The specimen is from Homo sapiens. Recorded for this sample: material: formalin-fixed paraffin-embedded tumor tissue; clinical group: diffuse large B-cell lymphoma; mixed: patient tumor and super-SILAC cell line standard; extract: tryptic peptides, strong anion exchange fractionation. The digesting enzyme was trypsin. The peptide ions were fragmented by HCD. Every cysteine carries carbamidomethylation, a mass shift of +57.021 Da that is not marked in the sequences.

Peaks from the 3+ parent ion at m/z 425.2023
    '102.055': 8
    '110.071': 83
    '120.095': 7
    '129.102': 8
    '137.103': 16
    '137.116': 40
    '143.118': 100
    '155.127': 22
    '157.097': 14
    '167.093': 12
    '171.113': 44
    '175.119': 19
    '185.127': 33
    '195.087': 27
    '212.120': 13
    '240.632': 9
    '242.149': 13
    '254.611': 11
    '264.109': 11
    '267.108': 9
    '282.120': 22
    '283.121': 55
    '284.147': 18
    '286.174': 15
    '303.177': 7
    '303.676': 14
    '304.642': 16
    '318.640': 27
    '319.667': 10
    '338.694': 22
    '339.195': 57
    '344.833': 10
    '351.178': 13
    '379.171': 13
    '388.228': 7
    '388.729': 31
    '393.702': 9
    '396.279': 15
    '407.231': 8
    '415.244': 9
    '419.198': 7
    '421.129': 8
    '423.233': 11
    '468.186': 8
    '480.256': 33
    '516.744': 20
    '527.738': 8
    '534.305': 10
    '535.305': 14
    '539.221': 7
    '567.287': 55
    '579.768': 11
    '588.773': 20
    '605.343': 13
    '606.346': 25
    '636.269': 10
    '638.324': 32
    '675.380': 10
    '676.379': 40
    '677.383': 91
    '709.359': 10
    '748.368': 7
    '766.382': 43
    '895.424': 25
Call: PSGHEGAAPGHTR (prob. 90%)
Calculated monoisotopic mass: 1272.5959 Da
Precursor error: -8.5 ppm
Precursor neutral mass: 1272.585 Da
Order not fixed by the main ion series: S2-G3, P9-T12
Assignments: 175.119 is y1 | 567.287 is y5 | 284.147 is y5++ | 638.324 is y6 | 319.667 is y6++ | 709.359 is y7 | 766.382 is y8 | 895.424 is y9 | 516.744 is y10++ | 344.833 is y10+++ | 588.773 is y12++ | 379.171 is b4 | 254.611 is b5++ | 283.121 is b6++ | 636.269 is b7 | 318.640 is b7++ | 748.368 is y8-H2O | 579.768 is y12-H2O++ | 157.097 is a2 | 351.178 is a4 | 419.198 is prec-H2O+++ | 264.109 is SGH-H2O internal | 282.120 is SGH internal | 102.055 is imm E | 110.071 is imm H